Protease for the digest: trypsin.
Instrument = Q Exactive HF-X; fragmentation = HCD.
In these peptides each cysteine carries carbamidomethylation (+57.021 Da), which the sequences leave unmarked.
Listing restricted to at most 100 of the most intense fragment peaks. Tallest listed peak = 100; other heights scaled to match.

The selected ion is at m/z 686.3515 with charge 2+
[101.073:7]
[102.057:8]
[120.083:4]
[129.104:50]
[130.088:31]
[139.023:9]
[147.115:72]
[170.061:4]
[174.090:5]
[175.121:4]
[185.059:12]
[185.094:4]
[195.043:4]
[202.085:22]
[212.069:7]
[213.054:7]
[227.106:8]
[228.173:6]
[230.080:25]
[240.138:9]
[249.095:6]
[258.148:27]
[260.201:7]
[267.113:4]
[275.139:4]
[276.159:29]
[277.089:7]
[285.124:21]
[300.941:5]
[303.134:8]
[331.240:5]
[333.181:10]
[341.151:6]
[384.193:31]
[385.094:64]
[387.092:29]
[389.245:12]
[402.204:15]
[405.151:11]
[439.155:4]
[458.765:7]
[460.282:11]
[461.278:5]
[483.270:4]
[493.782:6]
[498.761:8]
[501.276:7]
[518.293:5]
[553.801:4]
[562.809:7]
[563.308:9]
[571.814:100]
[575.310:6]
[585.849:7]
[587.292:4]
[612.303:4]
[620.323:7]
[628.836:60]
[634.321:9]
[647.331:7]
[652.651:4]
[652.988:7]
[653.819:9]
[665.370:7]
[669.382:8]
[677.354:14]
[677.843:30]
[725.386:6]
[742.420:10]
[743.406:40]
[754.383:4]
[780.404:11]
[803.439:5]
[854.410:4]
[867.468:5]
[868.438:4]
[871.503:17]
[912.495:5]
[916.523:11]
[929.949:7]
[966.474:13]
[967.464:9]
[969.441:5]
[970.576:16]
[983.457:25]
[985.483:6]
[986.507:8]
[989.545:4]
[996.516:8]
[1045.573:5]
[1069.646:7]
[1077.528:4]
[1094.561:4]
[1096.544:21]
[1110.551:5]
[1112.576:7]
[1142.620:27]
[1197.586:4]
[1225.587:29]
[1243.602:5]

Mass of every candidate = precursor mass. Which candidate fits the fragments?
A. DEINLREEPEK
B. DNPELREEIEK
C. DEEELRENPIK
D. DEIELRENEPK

Choose B, DNPELREEIEK. Matched fragment ions of the b and y series: 5 for A, 16 for B, 4 for C and 3 for D.

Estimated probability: 0.99
Marked peaks:
- 102.057: imm. E
- 129.104: y1-H2O+
- 130.088: y1-NH3+
- 147.115: y1+
- 202.085: a2+
- 212.069: b2-H2O+
- 213.054: b2-NH3+
- 227.106: int(PE)
- 230.080: b2+
- 258.148: y2-H2O+
- 276.159: y2+
- 341.151: int(NPE)
- 389.245: y3+
- 439.155: b4-NH3+
- 458.765: y7++
- 518.293: y4+
- 562.809: y9-H2O++
- 563.308: y9-H2O++ isotope
- 571.814: y9++
- 620.323: y10-NH3++
- 628.836: y10++
- 647.331: y5+
- 677.843: precursor-NH3++
- 754.383: int(PELREE)
- 803.439: y6+
- 854.410: b7+
- 916.523: y7+
- 983.457: b8+
- 1045.573: y8+
- 1096.544: b9+
- 1142.620: y9+
- 1197.586: a10+
- 1225.587: b10+
Probably mixed in: M(ox)EQWNGFKGEK (2+, m/z 685.33): b2+ 277.089, y3+ 333.181, b3+ 405.151, y4+ 461.278, y6+ 665.370